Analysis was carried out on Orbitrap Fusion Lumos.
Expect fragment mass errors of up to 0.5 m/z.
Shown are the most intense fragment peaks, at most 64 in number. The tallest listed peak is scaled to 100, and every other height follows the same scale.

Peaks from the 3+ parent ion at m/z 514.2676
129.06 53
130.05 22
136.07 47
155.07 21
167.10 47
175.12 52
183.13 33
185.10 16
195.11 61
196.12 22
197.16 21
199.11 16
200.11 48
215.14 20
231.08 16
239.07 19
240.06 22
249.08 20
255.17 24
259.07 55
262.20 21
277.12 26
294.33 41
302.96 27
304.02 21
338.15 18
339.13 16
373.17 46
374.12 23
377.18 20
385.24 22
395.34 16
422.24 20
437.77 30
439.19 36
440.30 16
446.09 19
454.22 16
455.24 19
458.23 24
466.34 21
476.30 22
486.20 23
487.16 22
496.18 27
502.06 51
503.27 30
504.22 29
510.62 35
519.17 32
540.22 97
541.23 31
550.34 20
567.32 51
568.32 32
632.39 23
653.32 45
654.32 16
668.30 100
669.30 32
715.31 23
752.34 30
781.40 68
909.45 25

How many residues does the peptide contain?
Peptide length = 12 residues.

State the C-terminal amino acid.
Lysine, written K.

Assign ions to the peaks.
668.30 [y5], 781.40 [y6], 259.07 [b2-H2O], 129.06 [y1-H2O], 567.32 [y4], 136.07 [imm(Y)], 519.17 [y8++], 669.30 [y5 iso1], 277.12 [b2], 909.45 [y7], 486.20 [b4-H2O], 466.34 [y3], 249.08 [a2], 550.34 [y4-NH3], 455.24 [y7++]

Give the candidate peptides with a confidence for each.
EM(+15.99)NIQQLTTYRK (0.85)

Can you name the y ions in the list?
y3, y4, y5, y6, y7 and y8.

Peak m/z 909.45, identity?
m/z 909.45 represents y7, namely the last 7 residues (QLTTYRK), charge 1+.